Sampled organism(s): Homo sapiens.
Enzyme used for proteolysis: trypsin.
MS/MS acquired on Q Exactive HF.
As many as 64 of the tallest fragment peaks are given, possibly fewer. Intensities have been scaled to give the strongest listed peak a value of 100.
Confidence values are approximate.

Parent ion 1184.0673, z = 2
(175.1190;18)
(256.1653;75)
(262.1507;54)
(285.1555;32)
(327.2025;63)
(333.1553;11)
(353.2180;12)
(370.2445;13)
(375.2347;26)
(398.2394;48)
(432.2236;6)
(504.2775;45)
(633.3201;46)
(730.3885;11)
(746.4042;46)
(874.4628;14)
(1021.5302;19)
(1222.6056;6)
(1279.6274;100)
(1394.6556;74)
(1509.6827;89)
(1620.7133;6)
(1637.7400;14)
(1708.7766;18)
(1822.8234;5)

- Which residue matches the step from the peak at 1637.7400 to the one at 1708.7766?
  Here the gap is 71.0366, a match for alanine (A) with its residue mass of 71.0371.

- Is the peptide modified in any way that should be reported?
  Yes, as follows: deamidation on N10 and deamidation on N11.

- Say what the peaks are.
  175.12 y(1) +R; 262.15 y(2) +S; 375.23 y(3) +I; 504.28 y(4) +E; 633.32 y(5) +E; 746.40 y(6) +L; 874.46 y(7) +Q; 1021.53 y(8) +F; 1222.61 y(10) +SN; 1279.63 y(11) +G; 1394.66 y(12) +N[+0.9840]; 1509.68 y(13) +N[+0.9840]; 1637.74 y(14) +Q; 1708.78 y(15) +A; 1822.82 y(16) +N; 256.17 b(3) +AAL; 327.20 b(4) +A; 398.24 b(5) +A; 730.39 b(8) +FNA; 1620.71 y(14)-NH3; 370.24 a(5); 333.16 internal AFN

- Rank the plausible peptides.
  AALAAFNAQN[+0.9840]N[+0.9840]GSNFQLEEISR (confidence 0.99)

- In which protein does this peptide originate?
  Alpha-2-HS-glycoprotein (AHSG, P02765), residues 166 to 187.

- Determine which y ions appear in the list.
  y1, y2, y3, y4, y5, y6, y7, y8, y10, y11, y12, y13, y14, y15 and y16.